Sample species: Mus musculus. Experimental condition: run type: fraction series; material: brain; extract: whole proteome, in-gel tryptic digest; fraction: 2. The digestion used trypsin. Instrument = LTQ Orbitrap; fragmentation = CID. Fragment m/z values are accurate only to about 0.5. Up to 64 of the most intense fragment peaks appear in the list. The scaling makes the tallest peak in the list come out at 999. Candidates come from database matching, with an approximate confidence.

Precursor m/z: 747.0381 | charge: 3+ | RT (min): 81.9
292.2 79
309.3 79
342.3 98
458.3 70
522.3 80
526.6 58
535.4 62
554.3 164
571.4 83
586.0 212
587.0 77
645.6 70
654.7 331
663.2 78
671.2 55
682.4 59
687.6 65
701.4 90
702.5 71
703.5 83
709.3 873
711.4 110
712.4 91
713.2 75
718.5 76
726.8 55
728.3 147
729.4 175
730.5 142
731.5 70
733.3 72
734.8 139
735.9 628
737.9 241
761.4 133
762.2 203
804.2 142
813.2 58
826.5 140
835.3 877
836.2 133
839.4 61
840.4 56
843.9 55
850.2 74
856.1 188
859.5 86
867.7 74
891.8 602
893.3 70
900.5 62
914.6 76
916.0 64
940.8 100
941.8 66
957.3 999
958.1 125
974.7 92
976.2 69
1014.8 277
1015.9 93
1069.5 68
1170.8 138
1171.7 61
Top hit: NPDMLFTIHPVDGTFLVWH (confidence 99%)
Modified residues: none
Calculated monoisotopic mass: 2238.0932 Da
Precursor error: -0.3 ppm
Share of listed intensity explained: 55%
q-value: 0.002
Species: Mus musculus
Observed mass: 2238.092 Da
Termini: one end was not made by the enzyme
Order not fixed by the main ion series: T7-I8, P10-V11, G13-T14, L16-V17, W18-H19
Annotation: 309.3 = b(3)-H2O, 342.3 = y(2), 458.3 = b(4), 535.4 = b(9)(2+), 554.3 = y(4), 571.4 = b(5), 586.0 = y(10)(2+), 654.7 = y(11)(2+), 701.4 = y(5), 709.3 = y(18)(3+), 718.5 = b(6), 835.3 = y(14)(2+), 859.5 = y(7), 891.8 = y(15)(2+), 914.6 = b(8)-H2O, 940.8 = b(17)-H2O(2+), 957.3 = y(16)(2+), 974.7 = y(8), 1014.8 = y(17)(2+), 1069.5 = b(9), 1170.8 = y(10), 1171.7 = y(10) iso1